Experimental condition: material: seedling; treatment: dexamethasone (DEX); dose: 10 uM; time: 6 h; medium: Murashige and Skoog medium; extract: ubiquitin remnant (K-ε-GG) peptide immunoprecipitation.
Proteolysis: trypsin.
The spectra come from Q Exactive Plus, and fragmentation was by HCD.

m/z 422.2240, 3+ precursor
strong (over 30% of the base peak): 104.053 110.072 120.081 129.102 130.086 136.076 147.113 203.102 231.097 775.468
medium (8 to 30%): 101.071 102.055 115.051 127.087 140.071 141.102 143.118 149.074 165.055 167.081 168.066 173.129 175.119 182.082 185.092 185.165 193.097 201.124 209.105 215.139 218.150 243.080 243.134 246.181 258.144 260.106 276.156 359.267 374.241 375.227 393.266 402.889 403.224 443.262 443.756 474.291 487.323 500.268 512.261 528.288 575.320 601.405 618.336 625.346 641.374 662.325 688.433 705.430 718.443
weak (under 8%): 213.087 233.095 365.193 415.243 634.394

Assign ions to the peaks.
- 147.113: y1 +K
- 246.181: y2 +V
- 359.267: y3 +L
- 601.405: y4 +K[GG]
- 688.433: y5 +S
- 775.468: y6 +S
- 231.097: b2 +TE
- 129.102: y1-H2O
- 130.086: y1-NH3
- 443.262: y7-H2O++
- 443.756: y7-NH3++
- 213.087: b2-H2O
- 203.102: a2
- 101.071: Q immonium
- 102.055: E immonium
- 104.053: M immonium

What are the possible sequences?
TEMQSSK[GG]LVK
Reliability: secure
Other possibilities: none close

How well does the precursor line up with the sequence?
The m/z calculates to 422.2237, so the error is +0.7 ppm.